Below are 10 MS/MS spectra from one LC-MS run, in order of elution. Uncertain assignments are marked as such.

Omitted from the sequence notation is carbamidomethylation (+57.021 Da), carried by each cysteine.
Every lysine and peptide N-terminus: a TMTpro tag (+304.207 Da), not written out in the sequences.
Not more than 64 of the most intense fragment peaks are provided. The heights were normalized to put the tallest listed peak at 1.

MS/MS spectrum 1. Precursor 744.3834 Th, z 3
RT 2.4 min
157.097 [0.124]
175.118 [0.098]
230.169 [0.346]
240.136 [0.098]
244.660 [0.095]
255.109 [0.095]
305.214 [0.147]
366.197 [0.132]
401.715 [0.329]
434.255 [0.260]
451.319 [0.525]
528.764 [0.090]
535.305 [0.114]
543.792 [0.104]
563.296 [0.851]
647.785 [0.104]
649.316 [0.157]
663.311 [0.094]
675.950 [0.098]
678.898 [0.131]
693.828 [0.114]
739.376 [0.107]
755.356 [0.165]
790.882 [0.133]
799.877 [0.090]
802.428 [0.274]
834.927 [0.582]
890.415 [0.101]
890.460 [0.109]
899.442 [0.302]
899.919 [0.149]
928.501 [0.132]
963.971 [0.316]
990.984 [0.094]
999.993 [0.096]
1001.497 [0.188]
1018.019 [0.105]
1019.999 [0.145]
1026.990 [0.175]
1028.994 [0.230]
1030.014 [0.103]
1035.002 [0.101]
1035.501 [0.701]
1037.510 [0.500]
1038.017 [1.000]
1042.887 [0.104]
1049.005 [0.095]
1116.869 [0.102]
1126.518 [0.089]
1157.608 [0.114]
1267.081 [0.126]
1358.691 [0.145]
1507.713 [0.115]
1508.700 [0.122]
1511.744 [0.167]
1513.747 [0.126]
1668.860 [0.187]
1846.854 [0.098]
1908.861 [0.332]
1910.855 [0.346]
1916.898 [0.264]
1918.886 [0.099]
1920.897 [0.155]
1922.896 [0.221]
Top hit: EEPAAAGSGAASPSAAEK + a sodium ion in place of a proton (+21.982 Da) (site open) - 0.40; or something unlisted - 0.60
Explained peaks:
| m/z | ion |
|---|---|
| 240.14 | internal PAA |
| 305.21 | tag ion |
| 434.26 | b1 |
| 451.32 | y1 |
| 535.31 | a2 |
| 543.79 | y8^2+ |
| 563.30 | b2 |
| 802.43 | b5 |
| 834.93 | y16^2+ |
| 890.46 | y17-H2O^2+ |
| 899.44 | y17^2+ |
| 928.50 | y6 |
| 1157.61 | y9 |
| 1358.69 | y12 |
| 1668.86 | y16 |

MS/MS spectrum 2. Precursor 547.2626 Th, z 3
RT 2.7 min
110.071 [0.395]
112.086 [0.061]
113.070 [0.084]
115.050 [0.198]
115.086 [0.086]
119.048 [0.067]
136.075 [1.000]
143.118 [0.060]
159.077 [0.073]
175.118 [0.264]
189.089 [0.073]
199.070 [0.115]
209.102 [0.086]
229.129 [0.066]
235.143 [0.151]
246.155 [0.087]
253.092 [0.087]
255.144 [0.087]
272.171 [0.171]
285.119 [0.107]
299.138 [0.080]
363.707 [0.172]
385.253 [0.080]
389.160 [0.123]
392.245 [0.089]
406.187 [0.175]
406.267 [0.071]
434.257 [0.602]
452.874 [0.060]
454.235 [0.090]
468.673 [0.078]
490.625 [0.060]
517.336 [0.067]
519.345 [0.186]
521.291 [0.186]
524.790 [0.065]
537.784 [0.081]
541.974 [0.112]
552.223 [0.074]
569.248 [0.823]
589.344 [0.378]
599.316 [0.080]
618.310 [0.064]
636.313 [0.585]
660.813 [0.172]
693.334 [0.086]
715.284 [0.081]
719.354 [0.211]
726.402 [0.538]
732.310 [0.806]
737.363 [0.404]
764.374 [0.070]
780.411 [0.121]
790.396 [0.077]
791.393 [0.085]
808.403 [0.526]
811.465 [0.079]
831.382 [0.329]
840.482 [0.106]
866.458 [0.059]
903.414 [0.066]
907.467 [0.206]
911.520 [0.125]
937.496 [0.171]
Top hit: SEDTAVYYCAR picked at isotope +1 - 0.99
Bonds covered: 10 of 10
Explained peaks:
| m/z | ion |
|---|---|
| 112.09 | imm(R-NH3) |
| 136.08 | imm(Y) |
| 175.12 | y1 |
| 229.13 | y2-NH3 |
| 246.16 | y2 |
| 389.16 | y3-NH3 |
| 392.25 | b1 |
| 406.19 | y3 |
| 521.29 | b2 |
| 552.22 | y4-NH3 |
| 569.25 | y4 |
| 618.31 | b3-H2O |
| 636.31 | b3 |
| 715.28 | y5-NH3 |
| 719.35 | b4-H2O |
| 732.31 | y5 |
| 737.36 | b4 |
| 790.40 | b5-H2O |
| 791.39 | b5-H2O M+1 |
| 808.40 | b5 |
| 831.38 | y6 |
| 907.47 | b6 |

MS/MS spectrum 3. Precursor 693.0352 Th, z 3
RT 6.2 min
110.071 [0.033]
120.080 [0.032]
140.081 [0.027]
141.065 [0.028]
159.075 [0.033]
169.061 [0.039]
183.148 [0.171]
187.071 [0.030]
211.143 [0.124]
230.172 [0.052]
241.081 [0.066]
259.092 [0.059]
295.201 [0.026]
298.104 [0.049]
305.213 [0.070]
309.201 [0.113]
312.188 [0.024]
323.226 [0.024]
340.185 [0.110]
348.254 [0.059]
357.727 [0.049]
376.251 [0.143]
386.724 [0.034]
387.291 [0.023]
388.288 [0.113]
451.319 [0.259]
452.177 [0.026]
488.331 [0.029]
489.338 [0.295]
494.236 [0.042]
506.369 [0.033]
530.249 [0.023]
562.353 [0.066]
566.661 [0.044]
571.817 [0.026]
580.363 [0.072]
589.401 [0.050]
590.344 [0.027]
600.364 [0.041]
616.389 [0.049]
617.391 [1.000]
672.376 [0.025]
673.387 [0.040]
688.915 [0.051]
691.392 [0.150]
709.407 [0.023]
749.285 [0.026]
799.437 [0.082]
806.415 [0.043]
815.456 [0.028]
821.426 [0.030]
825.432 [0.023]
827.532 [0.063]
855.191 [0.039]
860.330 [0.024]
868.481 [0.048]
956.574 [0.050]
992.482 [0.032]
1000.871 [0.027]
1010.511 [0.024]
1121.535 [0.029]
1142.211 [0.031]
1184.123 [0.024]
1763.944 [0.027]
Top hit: none found

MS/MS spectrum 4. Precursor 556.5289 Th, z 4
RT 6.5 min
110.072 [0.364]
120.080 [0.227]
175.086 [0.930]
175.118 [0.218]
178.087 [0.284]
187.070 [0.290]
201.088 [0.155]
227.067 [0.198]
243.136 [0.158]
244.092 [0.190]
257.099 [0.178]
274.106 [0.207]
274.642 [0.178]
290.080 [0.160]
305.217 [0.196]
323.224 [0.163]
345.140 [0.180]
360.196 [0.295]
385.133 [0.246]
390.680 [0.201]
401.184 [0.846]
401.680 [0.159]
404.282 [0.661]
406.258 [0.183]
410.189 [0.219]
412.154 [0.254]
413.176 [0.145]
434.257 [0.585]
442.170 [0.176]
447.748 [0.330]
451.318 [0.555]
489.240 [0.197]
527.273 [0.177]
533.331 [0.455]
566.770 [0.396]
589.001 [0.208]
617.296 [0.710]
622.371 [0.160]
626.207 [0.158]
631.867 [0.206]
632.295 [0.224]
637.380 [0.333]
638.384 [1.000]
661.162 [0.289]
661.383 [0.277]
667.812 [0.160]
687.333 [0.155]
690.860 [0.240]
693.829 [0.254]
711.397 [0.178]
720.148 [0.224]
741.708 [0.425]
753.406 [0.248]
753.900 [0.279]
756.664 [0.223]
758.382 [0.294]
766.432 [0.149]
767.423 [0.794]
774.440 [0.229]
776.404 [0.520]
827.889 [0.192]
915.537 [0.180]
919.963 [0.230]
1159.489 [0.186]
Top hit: VEQDLAMGTDAEGEK with a sodium ion in place of a proton (+21.982 Da) (unlocalised) - 0.90
Explained peaks:
| m/z | ion |
|---|---|
| 305.22 | tag ion |
| 404.28 | b1 |
| 451.32 | y1 |
| 533.33 | b2 |
| 566.77 | y8^2+ |
| 632.30 | y9^2+ |
| 637.38 | y3 |
| 661.38 | b3 |
| 667.81 | y10^2+ |
| 741.71 | precursor^3+ |
| 766.43 | y4 |
| 776.40 | b4 |

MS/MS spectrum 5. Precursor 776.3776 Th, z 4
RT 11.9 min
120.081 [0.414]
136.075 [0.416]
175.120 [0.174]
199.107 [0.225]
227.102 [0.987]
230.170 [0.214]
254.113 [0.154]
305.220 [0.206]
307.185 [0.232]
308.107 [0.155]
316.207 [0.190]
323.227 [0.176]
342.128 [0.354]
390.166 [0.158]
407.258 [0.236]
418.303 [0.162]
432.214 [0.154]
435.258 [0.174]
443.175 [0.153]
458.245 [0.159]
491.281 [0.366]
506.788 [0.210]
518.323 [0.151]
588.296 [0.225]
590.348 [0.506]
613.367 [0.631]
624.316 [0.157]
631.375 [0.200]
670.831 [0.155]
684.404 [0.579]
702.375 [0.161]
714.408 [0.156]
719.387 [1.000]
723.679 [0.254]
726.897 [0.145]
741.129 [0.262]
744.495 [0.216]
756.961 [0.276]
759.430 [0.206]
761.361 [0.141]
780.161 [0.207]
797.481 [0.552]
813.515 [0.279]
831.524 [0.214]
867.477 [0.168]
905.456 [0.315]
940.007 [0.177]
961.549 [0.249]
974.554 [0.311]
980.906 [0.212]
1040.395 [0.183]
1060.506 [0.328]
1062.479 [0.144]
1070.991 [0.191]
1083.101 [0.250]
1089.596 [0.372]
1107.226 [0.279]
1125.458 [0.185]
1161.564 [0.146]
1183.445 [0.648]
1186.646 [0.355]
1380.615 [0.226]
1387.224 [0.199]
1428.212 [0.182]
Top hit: EGVEPEDTTSTFCGTPEYLAPEVLR picked at isotope +1 - 0.90
Bonds covered: 11 of 24
Explained peaks:
| m/z | ion |
|---|---|
| 120.08 | imm(F) |
| 136.08 | imm(Y) |
| 175.12 | y1 |
| 307.19 | y5^2+ |
| 342.13 | internal PED |
| 390.17 | internal PEY |
| 443.18 | internal PEDT |
| 491.28 | b2 |
| 590.35 | b3 |
| 613.37 | y5 |
| 684.40 | y6 |
| 719.39 | b4 |
| 797.48 | y7 |
| 1060.51 | b7 |
| 1089.60 | y9 |
| 1161.56 | b8 |
| 1186.65 | y10 |

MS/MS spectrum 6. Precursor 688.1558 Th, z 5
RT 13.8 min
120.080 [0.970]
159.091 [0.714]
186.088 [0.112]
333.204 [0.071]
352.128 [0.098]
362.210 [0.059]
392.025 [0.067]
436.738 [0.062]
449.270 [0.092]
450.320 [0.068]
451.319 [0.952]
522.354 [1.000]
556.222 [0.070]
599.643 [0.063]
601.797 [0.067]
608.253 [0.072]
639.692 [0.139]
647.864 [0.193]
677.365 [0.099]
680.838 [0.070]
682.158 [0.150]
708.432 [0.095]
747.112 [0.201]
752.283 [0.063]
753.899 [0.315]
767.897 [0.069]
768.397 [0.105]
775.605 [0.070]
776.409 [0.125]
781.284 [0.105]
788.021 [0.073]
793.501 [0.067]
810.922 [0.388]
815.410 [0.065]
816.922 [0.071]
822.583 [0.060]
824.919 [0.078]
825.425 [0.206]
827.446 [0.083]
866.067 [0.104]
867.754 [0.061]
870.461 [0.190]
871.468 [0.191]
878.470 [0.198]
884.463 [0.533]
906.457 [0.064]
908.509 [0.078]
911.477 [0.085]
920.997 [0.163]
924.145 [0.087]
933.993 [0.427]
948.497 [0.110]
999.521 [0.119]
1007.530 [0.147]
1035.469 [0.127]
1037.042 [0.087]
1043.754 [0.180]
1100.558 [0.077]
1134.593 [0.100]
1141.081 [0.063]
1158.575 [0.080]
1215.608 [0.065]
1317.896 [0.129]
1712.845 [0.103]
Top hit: SGPFGQLFRPDNFIFGQTGAGNN[+0.9840]WAK picked at isotope +1 - 0.35; or SGPFGQLFRPDNFIFGQTGAGN[+0.9840]NWAK picked at isotope +1 - 0.30; or SGPFGQLFRPDNFIFGQ[+0.9840]TGAGNNWAK picked at isotope +1 - 0.15; or SGPFGQLFRPDNFIFGQTGAGNNWAK picked at isotope +2 - 0.05
Either deamidation, or the instrument picked a heavier isotope.
Explained peaks (top candidate):
| m/z | ion |
|---|---|
| 120.08 | imm(F) |
| 159.09 | imm(W) |
| 186.09 | internal GQ |
| 449.27 | b2 |
| 451.32 | y1 |
| 522.35 | y2 |
| 647.86 | b9^2+ |
| 708.43 | y3 |
| 753.90 | b11^2+ |
| 810.92 | b12^2+ |
| 878.47 | b6 |
| 884.46 | b13^2+ |
| 1141.08 | y18-NH3^2+ |

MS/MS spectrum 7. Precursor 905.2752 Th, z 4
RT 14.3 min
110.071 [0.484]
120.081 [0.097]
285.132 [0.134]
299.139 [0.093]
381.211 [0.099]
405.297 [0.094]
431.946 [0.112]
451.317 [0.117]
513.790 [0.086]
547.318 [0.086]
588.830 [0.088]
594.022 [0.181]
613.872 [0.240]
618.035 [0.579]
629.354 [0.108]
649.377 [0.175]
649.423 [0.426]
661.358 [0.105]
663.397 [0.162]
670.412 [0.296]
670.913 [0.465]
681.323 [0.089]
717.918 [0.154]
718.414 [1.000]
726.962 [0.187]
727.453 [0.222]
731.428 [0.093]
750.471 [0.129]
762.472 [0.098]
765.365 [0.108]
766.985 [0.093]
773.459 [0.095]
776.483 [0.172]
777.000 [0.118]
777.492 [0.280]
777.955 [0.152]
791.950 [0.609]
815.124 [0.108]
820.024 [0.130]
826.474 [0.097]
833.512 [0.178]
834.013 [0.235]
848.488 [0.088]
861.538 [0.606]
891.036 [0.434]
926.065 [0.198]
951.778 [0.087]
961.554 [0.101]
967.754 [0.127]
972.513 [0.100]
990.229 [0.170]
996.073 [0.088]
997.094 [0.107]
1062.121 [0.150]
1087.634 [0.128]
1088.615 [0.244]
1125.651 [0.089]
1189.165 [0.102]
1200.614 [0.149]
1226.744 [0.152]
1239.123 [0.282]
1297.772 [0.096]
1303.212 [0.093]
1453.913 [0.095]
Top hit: KFGGIDILVNNASAISLTNTLDTPTK picked at isotope +2 - 0.80; or KFGGIDILVNN[+0.9840]ASAISLTNTLDTPTK picked at isotope +1 - 0.05; or something unlisted - 0.15
Either deamidation, or the instrument picked a heavier isotope.
Explained peaks (top candidate):
| m/z | ion |
|---|---|
| 120.08 | imm(F) |
| 451.32 | y1 |
| 588.83 | y8-NH3^2+ |
| 613.87 | b6^2+ |
| 649.42 | y3 |
| 670.41 | b7^2+ |
| 670.91 | b7^2+ M+1 |
| 726.96 | b8^2+ |
| 750.47 | y4 |
| 776.48 | b9^2+ |
| 833.51 | b10^2+ |
| 834.01 | b10^2+ M+1 |
| 926.07 | b12^2+ |
| 961.55 | y6-NH3 |
| 996.07 | b14-H2O^2+ |
| 1226.74 | b6 |

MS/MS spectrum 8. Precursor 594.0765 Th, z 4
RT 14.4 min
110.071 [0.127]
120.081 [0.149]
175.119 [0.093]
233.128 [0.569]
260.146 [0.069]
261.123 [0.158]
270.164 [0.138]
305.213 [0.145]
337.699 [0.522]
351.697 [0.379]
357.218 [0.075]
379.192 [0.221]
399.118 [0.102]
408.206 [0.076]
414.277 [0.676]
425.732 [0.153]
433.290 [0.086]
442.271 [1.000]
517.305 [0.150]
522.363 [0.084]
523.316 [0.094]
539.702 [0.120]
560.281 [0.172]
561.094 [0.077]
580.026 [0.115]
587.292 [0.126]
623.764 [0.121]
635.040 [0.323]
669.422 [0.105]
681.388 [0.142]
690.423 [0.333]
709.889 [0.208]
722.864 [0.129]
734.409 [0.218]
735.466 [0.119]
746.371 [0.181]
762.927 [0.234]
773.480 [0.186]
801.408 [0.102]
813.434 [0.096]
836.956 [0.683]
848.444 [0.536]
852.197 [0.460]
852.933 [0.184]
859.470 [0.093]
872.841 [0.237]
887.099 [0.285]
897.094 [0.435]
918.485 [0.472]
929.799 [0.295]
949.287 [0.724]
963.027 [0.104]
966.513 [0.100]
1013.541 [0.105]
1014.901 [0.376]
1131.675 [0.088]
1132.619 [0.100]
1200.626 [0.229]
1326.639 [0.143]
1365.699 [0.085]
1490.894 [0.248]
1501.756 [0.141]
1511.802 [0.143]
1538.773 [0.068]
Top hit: HPYFYAPELLFFAK plus a sodium ion in place of a proton (+21.982 Da), site not determined - 0.90
Explained peaks:
| m/z | ion |
|---|---|
| 110.07 | imm(H) |
| 120.08 | imm(F) |
| 270.16 | b2^2+ |
| 305.21 | tag ion |
| 351.70 | b3^2+ |
| 414.28 | a1 |
| 442.27 | b1 |
| 522.36 | y2 |
| 669.42 | y3 |
| 681.39 | y9^2+ |
| 722.86 | b9^2+ |
| 762.93 | y10^2+ |
| 852.93 | b11^2+ |
| 966.51 | y13^2+ |

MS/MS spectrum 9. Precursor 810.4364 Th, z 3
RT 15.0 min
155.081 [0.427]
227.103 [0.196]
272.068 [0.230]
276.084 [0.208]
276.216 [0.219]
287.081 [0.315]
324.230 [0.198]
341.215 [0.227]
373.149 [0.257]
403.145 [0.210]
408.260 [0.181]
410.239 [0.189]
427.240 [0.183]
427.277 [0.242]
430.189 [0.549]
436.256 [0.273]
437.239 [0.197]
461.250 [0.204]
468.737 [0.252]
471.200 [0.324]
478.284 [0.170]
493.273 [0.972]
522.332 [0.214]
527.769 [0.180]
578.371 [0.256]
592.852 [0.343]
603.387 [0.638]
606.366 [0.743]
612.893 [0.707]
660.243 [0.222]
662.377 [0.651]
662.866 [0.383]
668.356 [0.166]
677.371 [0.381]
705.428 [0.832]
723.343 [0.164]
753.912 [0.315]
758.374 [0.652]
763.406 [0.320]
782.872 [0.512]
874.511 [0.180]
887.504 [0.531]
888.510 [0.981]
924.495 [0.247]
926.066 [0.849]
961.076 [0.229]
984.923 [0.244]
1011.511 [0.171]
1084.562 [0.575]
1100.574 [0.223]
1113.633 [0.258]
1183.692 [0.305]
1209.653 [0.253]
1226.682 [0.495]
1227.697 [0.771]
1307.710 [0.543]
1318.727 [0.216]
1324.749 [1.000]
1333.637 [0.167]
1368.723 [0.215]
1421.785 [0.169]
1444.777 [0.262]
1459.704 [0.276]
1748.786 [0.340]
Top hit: MGLVSCGPPPELPLAQVFGR - 0.90
Bonds covered: 9 of 19
Explained peaks:
| m/z | ion |
|---|---|
| 324.23 | internal LPL |
| 408.26 | a1 |
| 410.24 | internal PLAQ |
| 436.26 | b1 |
| 437.24 | internal PPEL |
| 461.25 | y4-NH3 |
| 478.28 | y4 |
| 493.27 | b2 |
| 578.37 | a3 |
| 606.37 | b3 |
| 662.38 | y12^2+ |
| 677.37 | y6 |
| 705.43 | b4 |
| 887.50 | y8 |
| 1209.65 | y11-NH3 |
| 1226.68 | y11 |

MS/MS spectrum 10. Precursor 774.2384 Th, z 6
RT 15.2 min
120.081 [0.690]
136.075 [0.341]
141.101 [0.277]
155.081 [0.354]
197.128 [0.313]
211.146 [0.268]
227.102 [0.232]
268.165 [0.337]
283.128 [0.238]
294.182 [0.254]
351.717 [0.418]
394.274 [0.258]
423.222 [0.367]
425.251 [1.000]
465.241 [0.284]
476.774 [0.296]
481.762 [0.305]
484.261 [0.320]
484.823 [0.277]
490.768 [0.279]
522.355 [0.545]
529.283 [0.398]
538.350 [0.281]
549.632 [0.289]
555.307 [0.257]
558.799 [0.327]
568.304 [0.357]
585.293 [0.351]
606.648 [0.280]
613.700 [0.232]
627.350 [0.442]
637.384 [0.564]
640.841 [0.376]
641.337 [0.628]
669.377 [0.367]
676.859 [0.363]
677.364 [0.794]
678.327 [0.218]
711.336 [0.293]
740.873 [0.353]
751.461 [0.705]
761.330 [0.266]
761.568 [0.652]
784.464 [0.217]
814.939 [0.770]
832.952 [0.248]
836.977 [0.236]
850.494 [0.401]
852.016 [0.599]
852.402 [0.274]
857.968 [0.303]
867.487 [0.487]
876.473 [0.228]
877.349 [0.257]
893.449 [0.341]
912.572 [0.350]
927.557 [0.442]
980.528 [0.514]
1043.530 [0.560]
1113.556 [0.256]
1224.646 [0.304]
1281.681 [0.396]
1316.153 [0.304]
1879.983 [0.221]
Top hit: LHFFMPGFAPLTSRGSQ[+0.9840]QYRALTVPELTQQM[+15.9949]FDAK picked at isotope +2 - 0.15; or LHFFMPGFAPLTSRGSQQ[+0.9840]YRALTVPELTQQM[+15.9949]FDAK picked at isotope +2 - 0.15; or LHFFMPGFAPLTSRGSQQYRALTVPELTQQ[+0.9840]M[+15.9949]FDAK picked at isotope +2 - 0.10; or LHFFMPGFAPLTSRGSQQYRALTVPELTQ[+0.9840]QM[+15.9949]FDAK picked at isotope +2 - 0.10; or something unlisted - 0.50
Explained peaks (top candidate):
| m/z | ion |
|---|---|
| 120.08 | imm(F) |
| 136.08 | imm(Y) |
| 351.72 | b3^2+ |
| 425.25 | b4^2+ |
| 481.76 | b5-H2O^2+ |
| 490.77 | b5^2+ |
| 522.36 | y2 |
| 558.80 | b7-H2O^2+ |
| 585.29 | y7-H2O^2+ |
| 637.38 | y3 |
| 641.34 | b8^2+ |
| 676.86 | b9^2+ |
| 677.36 | b9^2+ M+1 |
| 784.46 | y4 |
| 867.49 | y5-CH4SO |
| 980.53 | b5 |
| 1224.65 | y8-CH4SO |
| 1281.68 | b8 |

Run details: organism=Homo sapiens. Sample conditions: run type: fraction series; material: spinal cord tissue; extract: high-pH reversed-phase peptide fraction; fraction: 43. Enzymatic digestion was performed using trypsin. Instrument: Orbitrap Astral (fragmentation by HCD).